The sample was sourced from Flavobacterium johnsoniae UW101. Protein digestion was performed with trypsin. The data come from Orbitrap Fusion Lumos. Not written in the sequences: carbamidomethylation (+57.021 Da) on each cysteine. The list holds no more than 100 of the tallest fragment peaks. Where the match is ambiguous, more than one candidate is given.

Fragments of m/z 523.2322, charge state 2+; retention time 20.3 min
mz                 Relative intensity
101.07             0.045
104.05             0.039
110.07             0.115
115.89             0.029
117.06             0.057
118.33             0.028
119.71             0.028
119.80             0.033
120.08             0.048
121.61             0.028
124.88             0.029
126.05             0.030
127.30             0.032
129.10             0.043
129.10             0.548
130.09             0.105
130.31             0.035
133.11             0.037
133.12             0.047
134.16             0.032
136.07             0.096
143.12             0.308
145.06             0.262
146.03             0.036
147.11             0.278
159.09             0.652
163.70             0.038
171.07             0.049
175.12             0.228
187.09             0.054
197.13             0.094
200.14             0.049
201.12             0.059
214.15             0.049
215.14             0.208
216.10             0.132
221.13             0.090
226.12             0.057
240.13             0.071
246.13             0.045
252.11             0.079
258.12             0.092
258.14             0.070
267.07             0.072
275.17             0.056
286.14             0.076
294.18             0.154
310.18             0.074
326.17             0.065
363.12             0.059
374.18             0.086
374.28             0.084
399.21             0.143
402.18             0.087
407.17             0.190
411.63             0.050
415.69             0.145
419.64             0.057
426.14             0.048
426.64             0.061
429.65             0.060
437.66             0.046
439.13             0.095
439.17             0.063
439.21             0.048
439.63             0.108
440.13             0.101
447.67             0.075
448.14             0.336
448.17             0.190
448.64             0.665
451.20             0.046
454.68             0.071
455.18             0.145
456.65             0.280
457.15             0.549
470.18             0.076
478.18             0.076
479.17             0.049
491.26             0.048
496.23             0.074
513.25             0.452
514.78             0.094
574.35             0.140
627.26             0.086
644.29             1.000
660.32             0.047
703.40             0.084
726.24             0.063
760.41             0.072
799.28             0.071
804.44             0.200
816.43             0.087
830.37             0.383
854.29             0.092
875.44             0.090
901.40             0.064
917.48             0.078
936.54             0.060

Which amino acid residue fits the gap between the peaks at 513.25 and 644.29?
Gap 131.04: methionine (M), residue mass 131.04.

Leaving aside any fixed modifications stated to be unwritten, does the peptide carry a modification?
The answer is no.

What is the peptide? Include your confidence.
SGAWMNSHR
Confidence: 99%
Also possible: nothing close

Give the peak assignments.
104.05  imm. M
110.07  imm. H
117.06  a2
145.06  b2
159.09  imm. W
175.12  y1
216.10  b3
374.18  a4
399.21  y3
402.18  b4
407.17  y6-NH3++
415.69  y6++
451.20  y7++
496.23  y4-NH3
513.25  y4
627.26  y5-NH3
644.29  y5
830.37  y6
901.40  y7

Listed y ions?
y1, y3, y4, y5, y6 and y7.

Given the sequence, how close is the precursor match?
Theoretical m/z 523.2353; mass error -5.8 ppm.

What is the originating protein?
Peptidyl-dipeptidase Dcp (Fjoh_1608, A5FJI3), residues 428 to 436.

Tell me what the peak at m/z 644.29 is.
Identity of m/z 644.29: y5 - the last 5 residues (MNSHR), charge 1+.